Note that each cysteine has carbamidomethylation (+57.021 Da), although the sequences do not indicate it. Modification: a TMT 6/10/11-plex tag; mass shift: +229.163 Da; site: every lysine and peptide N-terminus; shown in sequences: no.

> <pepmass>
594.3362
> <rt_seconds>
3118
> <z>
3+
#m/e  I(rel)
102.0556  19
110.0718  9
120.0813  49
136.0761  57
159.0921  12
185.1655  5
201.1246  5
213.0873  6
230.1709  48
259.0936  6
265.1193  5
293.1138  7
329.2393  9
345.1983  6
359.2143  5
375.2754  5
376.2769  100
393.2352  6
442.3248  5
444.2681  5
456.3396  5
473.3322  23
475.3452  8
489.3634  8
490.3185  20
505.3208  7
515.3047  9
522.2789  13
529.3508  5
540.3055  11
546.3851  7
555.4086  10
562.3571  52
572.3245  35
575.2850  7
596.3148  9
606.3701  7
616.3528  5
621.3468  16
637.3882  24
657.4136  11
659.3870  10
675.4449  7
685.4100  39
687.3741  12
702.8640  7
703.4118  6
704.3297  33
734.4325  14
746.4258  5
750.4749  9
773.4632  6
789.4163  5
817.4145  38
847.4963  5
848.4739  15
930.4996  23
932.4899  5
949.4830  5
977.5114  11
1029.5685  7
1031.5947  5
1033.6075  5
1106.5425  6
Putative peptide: DVAGLYEEIWK
P(correct): 0.99
Modifications: only the fixed ones | Intensity explained: 46% | Cleavages seen: 10 of 10 | Source protein: MAM domain-containing protein 2 (MAMDC2, Q7Z304) | Position in protein: 267-277 | Organism: Homo sapiens
Identified fragments: 102.06 is Imm-E; 136.08 is Imm-Y; 159.09 is Imm-W; 230.17 is cleaved tag; 345.20 is b(1); 376.28 is y(1); 444.27 is b(2); 515.30 is b(3); 562.36 is y(2); 572.32 is b(4); 657.41 is a(5); 675.44 is y(3); 685.41 is b(5); 848.47 is b(6); 977.51 is b(7)

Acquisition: Source species: Homo sapiens. Sample conditions: run type: fraction series; material: synovial tissue; mixed groups: rheumatoid arthritis pools and osteoarthritis pools; extract: high pH reversed-phase peptide fraction. Enzyme used for proteolysis: trypsin. Instrument used: Q Exactive. Fragmentation used: HCD.